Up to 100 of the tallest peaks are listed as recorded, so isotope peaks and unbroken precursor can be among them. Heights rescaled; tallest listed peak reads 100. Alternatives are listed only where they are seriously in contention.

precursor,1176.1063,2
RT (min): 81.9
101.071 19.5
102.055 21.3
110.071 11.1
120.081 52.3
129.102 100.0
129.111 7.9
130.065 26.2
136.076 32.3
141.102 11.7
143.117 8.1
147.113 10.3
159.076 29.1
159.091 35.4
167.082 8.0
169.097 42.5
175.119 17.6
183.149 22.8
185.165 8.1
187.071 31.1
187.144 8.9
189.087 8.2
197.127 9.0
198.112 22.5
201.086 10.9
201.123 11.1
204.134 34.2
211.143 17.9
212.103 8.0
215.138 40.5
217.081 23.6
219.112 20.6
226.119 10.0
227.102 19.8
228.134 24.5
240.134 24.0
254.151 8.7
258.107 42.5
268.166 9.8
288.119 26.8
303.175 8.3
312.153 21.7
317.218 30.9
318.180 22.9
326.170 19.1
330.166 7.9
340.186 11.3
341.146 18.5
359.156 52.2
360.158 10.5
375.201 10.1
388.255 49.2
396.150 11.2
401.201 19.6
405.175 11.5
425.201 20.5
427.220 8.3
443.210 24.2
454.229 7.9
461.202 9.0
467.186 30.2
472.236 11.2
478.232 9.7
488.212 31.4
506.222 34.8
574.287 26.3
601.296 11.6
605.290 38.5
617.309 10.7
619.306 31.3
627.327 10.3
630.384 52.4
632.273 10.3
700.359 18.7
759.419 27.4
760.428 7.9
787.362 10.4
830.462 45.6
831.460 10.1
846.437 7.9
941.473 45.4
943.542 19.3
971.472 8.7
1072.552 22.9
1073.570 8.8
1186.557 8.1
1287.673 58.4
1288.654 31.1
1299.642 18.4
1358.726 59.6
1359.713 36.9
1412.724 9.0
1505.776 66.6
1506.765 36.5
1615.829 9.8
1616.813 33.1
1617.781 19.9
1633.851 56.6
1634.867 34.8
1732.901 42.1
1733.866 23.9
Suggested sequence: ITGEAFVQFASQELAEK(+114.03)ALGK
Match confidence: 90%
Mods: glutarylation on K17
Calculated mass: 2350.2056 Da
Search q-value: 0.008
Precursor neutral mass: 2350.198 Da
Stretches of unproven order: I1-T2, G3-E4, S11-E13
Matched peaks:
101.071: Imm-Q
102.055: Imm-E
120.081: Imm-F
129.102: y1-H2O
147.113: y1
187.144: a2
197.127: b2-H2O
204.134: y2
215.138: b2
254.151: b3-H2O
258.107: int. GEA
288.119: int. TGE
317.218: y3
318.180: int. AFV
359.156: int. TGEA
360.158: int. TGEA M+1
375.201: int. FVQ
388.255: y4
401.201: b4
405.175: int. GEAF
425.201: int. AEK(+114.03)-H2O
443.210: int. AEK(+114.03)
454.229: b5-H2O
472.236: b5
601.296: b6-H2O
619.306: b6
630.384: y5
700.359: b7-H2O
759.419: y6
760.428: y6 M+1
830.462: y7
831.460: y7 M+1
846.437: b8
943.542: y8
1287.673: y11
1358.726: y12
1505.776: y13
1615.829: y14-H2O
1616.813: y14-NH3
1633.851: y14
1634.867: y14 M+1
1732.901: y15

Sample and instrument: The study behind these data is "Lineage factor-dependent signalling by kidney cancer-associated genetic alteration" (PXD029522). The sample derives from Homo sapiens. The sample: material: cells; health: clear cell renal cell carcinoma; treatment: anti-PAX8 pull-down. Peptides were generated by digestion with trypsin. Recorded with HCD fragmentation (instrument: Q Exactive).